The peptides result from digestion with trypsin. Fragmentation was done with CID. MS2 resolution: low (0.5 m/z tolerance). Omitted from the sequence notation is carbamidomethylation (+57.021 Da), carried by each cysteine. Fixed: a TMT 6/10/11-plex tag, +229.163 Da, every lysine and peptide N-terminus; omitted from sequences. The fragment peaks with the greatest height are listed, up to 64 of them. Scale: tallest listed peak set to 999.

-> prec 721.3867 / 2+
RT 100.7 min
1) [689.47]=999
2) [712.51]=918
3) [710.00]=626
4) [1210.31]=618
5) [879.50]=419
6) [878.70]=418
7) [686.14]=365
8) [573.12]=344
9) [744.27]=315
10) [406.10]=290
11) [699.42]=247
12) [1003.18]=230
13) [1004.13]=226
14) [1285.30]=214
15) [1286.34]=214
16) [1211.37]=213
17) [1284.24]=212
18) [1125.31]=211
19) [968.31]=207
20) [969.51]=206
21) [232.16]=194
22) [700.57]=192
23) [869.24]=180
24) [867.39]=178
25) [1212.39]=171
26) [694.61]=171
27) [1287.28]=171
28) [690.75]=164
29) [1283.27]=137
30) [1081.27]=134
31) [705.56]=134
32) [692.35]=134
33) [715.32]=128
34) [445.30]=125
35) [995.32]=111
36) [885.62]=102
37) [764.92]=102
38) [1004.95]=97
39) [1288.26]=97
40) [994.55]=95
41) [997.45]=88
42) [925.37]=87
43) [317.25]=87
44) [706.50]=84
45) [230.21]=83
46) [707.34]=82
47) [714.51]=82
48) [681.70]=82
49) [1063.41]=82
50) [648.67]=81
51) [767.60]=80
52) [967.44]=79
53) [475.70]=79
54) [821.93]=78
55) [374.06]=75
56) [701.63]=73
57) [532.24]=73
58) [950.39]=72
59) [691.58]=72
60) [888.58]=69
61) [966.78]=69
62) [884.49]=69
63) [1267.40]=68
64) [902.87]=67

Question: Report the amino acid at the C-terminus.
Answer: Arginine, R.

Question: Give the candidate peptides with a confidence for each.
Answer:
1) SGAQFFTLEGR (prob. 0.99)

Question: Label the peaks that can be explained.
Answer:
* 232.16 = y2
* 869.24 = y7
* 997.45 = y8
* 1125.31 = y10
* 317.25 = b1
* 374.06 = b2
* 445.30 = b3
* 573.12 = b4
* 867.39 = b6
* 968.31 = b7
* 1081.27 = b8
* 1210.31 = b9
* 1267.40 = b10
* 950.39 = b7-H2O
* 1063.41 = b8-H2O
* 712.51 = precursor-H2O++
* 1211.37 = b9 M+1

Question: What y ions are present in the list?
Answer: y2, y7, y8 and y10.

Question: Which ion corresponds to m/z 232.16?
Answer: The peak at m/z 232.16 belongs to y2, i.e. the last 2 residues (GR), charge 1+.

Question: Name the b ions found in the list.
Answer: b1, b2, b3, b4, b6, b7, b8, b9 and b10.